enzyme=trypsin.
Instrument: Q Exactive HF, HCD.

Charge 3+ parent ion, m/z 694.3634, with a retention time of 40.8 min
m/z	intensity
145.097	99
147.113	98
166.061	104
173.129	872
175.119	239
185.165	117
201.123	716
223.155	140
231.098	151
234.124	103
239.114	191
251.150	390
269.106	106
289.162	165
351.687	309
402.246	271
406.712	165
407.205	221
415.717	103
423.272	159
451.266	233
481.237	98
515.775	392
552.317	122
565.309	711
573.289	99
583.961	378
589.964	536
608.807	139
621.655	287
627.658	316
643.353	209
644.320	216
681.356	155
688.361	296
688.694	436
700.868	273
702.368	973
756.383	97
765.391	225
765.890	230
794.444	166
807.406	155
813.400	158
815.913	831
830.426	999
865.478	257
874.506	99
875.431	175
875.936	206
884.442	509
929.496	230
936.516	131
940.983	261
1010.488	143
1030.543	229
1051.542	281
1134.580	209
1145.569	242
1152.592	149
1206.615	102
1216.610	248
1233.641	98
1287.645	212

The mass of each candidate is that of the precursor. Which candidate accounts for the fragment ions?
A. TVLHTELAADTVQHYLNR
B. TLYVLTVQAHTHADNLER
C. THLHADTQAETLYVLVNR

Answer A: TVLHTELAADTVQHYLNR.

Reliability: 99%
Explained peaks: {"173.129": "a2+", "175.119": "y1+", "201.123": "b2+", "223.155": "int LH-CO", "231.098": "int TE", "239.114": "int HT", "251.150": "int LH", "289.162": "y2+", "351.687": "y5++", "402.246": "y3+", "407.205": "y6-NH3++", "415.717": "y6++", "423.272": "a4+", "451.266": "b4+", "515.775": "y8++", "552.317": "b5+", "565.309": "y4+", "573.289": "y9++", "589.964": "y15+++", "608.807": "y10++", "627.658": "y16+++", "644.320": "y11++", "681.356": "b6+", "688.361": "prec-H2O+++", "688.694": "prec-NH3+++", "700.868": "y12++", "702.368": "y5+", "756.383": "y13-H2O++", "765.391": "y13++", "765.890": "y13++ 13C", "794.444": "b7+", "807.406": "y14-NH3++", "813.400": "y6-NH3+", "815.913": "y14++", "830.426": "y6+", "865.478": "b8+", "875.431": "y15-H2O++", "875.936": "y15-NH3++", "884.442": "y15++", "929.496": "y7+", "936.516": "b9+", "940.983": "y16++", "1030.543": "y8+", "1051.542": "b10+", "1134.580": "b11-H2O+", "1145.569": "y9+", "1152.592": "b11+", "1216.610": "y10+", "1233.641": "b12-H2O+", "1287.645": "y11+"}